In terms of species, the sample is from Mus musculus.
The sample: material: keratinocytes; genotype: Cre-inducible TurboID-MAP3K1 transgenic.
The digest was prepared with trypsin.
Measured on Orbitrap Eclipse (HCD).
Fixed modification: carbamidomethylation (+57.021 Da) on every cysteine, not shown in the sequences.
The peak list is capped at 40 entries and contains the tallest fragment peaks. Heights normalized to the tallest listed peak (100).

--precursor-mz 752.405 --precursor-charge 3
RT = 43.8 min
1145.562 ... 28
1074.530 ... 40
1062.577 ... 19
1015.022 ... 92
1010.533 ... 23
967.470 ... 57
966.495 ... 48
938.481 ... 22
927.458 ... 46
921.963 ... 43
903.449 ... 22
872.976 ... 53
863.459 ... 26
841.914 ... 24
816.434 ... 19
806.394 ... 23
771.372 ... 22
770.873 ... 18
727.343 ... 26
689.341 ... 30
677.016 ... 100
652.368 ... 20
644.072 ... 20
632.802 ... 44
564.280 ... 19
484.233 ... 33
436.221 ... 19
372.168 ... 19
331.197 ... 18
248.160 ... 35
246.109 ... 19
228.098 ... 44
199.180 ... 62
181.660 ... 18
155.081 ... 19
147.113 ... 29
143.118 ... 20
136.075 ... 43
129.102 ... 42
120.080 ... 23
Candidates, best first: {"LIPGNEVQRGEPEALYAAVTK": "very likely"}
Mods: none; Chemical formula: C100H163N27O32; Theoretical neutral mass: 2254.1957 Da; Explained intensity: 38%; Bond coverage: 7 of 20; Observed mass: 2254.193 Da
Ion assignments: {"y19^3": 677.016, "y19^2": 1015.022, "a2": 199.180, "y18^2": 966.495, "Imm-Y": 136.075, "y1-18": 129.102, "y2": 248.160, "y1": 147.113, "y6": 652.368, "y15^2": 816.434, "y10": 1062.577}
Looks chimeric with: STGLAFSLYQAM[+15.9949]AK, 2+, precursor 752.38. Ions: b3 246.109, y4 436.221, y5 564.280, y6 727.343, y8 927.458, y9 1074.530, y10 1145.562